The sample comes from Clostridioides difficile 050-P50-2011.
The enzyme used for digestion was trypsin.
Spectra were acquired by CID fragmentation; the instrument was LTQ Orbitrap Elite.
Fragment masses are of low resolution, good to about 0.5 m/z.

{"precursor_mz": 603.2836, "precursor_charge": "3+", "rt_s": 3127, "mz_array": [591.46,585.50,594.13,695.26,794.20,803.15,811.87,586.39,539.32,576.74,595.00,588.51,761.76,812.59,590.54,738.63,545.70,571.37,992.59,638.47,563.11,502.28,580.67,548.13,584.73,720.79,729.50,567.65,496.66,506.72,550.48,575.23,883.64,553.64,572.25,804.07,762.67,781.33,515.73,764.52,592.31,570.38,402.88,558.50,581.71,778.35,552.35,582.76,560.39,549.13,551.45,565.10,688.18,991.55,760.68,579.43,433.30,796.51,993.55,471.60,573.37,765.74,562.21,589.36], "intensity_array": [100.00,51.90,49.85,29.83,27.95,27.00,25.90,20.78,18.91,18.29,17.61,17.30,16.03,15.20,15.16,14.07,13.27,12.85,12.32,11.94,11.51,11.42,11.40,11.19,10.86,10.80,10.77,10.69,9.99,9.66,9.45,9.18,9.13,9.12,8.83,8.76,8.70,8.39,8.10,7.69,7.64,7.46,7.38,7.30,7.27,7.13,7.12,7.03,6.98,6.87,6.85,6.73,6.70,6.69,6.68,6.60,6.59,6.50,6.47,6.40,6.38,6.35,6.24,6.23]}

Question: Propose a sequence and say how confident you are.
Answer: GQFSGTSIFSTGSSTSEK [99%]

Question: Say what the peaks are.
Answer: {"b12++": 585.50, "y7": 695.26, "y16++": 811.87, "y15++": 738.63, "y6": 638.47, "b10++ or y10-H2O++": 506.72, "y10++": 515.73, "y8": 796.51}